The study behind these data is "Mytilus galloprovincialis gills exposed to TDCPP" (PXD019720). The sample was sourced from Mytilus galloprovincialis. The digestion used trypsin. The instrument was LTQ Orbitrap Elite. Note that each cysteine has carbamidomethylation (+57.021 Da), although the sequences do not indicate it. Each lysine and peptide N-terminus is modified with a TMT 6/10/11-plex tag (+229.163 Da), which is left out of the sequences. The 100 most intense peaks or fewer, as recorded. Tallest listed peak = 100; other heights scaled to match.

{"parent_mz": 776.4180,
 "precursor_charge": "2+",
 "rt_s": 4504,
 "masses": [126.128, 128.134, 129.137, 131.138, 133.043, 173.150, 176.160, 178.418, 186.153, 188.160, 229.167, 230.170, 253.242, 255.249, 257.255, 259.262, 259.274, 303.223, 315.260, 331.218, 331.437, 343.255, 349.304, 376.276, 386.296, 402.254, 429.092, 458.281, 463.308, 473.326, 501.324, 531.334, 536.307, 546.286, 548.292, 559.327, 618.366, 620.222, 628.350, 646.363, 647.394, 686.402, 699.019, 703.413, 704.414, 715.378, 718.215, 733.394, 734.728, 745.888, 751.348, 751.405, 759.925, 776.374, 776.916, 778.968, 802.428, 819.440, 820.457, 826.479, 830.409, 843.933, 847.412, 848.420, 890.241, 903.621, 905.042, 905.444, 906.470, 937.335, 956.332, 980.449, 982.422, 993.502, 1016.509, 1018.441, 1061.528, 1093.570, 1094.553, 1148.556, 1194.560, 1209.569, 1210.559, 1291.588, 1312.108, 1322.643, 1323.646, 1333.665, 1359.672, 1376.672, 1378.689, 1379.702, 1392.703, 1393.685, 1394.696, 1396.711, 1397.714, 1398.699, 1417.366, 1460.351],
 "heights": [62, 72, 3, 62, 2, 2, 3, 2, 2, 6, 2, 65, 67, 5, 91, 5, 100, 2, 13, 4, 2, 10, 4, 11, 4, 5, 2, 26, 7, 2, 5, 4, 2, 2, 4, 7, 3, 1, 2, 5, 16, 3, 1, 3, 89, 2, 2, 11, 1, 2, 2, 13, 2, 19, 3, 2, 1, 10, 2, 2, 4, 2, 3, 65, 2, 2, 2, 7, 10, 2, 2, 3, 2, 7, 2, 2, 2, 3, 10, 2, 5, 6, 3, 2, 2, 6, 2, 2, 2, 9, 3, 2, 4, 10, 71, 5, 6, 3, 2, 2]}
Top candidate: LDTSSN[Deamidated]GPSSK
Estimated probability: 0.99
Not ruled out: none found
Elemental formula: C59[13C]8H112N14[15N]2O25; Calculated mass: 1550.8194 Da; From protein: Microtubule-associated protein 1 (MGAL_10B001951, A0A8B6FCP0); Position in protein: 1357-1367; Species: Mytilus galloprovincialis; Observed mass: 1550.821 Da; Residues whose order the peaks leave open: P8-S9
Annotated peaks:
- reporter, 126.128
- reporter, 128.134
- reporter, 129.137
- reporter, 131.138
- tag ion, 230.170
- a1, 315.260
- b1, 343.255
- y1, 376.276
- b2, 458.281
- y2, 463.308
- a3, 531.334
- b3, 559.327
- a4, 618.366
- b4-H2O, 628.350
- b4, 646.363
- y4, 647.394
- y5-H2O, 686.402
- y5, 704.414
- b5-H2O, 715.378
- b5, 733.394
- y6, 819.440
- b6-H2O, 830.409
- b6, 848.420
- b7, 905.444
- y7, 906.470
- y8, 993.502
- y9, 1094.553
- y10, 1209.569